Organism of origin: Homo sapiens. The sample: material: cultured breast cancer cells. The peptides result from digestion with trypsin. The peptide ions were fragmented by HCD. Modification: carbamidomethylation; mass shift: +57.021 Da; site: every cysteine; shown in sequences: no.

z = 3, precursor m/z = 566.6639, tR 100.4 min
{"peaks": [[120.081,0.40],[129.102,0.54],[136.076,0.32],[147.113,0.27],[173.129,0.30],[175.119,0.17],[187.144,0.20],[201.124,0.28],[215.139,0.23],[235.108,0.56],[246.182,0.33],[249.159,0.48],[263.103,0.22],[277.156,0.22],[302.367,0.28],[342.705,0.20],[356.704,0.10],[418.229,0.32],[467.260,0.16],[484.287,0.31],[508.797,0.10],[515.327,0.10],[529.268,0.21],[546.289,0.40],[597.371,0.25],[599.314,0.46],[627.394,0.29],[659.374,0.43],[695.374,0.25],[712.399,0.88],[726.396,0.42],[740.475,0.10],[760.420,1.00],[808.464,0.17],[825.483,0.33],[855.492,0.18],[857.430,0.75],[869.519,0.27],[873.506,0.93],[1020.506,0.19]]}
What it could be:
#1 DIKGANLLLTLQGDVK - 99%
Formula: C75H132N20O24
Intensity explained: 56%
Bonds covered: 9 of 15
Neutral mass: 1696.970 Da
Residues whose order the peaks leave open: D1-N6, G13-D14
Matched peaks: {"129.102": "y1-H2O+", "147.113": "y1+", "187.144": "LT-CO internal", "201.124": "a2+", "215.139": "LT internal", "246.182": "y2+", "356.704": "b7++", "418.229": "y4+", "467.260": "b5-H2O+", "529.268": "y5-NH3+", "546.289": "y5+", "599.314": "b6+", "659.374": "y6+", "695.374": "b7-NH3+", "712.399": "b7+", "760.420": "y7+", "808.464": "b8-NH3+", "825.483": "b8+", "855.492": "y8-H2O+", "873.506": "y8+"}